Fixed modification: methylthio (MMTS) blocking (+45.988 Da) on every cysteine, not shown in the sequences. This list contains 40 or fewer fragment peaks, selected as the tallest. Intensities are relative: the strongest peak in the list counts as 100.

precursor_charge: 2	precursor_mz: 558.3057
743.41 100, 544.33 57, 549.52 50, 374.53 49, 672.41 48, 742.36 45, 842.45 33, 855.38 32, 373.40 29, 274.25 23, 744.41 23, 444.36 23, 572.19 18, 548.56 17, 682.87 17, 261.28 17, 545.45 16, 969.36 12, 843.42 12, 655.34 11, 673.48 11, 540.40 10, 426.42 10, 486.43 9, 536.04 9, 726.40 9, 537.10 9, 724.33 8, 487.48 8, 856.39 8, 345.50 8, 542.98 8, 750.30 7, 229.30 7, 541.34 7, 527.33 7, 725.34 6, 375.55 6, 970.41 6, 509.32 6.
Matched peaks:
| m/z | ion |
|---|---|
| 261.28 | y2 |
| 374.53 | y3 |
| 544.33 | y5 |
| 672.41 | y6 |
| 743.41 | y7 |
| 842.45 | y8 |
| 486.43 | y9²⁺ |
| 274.25 | b3 |
| 373.40 | b4 |
| 444.36 | b5 |
| 572.19 | b6 |
| 742.36 | b8 |
| 855.38 | b9 |
| 969.36 | b10 |
| 527.33 | y5-NH3 |
| 655.34 | y6-NH3 |
| 726.40 | y7-NH3 |
| 724.33 | b8-H2O |
| 549.52 | prec-H2O²⁺ |
| 375.55 | y3 M+1 |
| 545.45 | y5 M+1 |
| 673.48 | y6 M+1 |
| 744.41 | y7 M+1 |
| 843.42 | y8 M+1 |
| 856.39 | b9 M+1 |
| 970.41 | b10 M+1 |
Candidate: SGEVAQGILNK, 0.99
Theoretical neutral mass: 1114.5982 Da; Precursor error: -1.2 ppm; Intensity explained: 84%; Bonds covered: 8 of 10; Protein: 40S ribosomal protein S8 (BEMITA_LOCUS13052, A0A9P0F739); Species: Bemisia tabaci

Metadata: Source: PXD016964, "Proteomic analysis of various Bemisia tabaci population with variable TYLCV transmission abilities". The biological material was derived from Bemisia tabaci. Sample conditions: material: whole adult insects; medium: cotton seedlings. Proteins were proteolysed with trypsin. The experiment used LTQ Orbitrap Velos as its mass spectrometer. Fragments were measured at unit resolution, so match them within 0.5 m/z.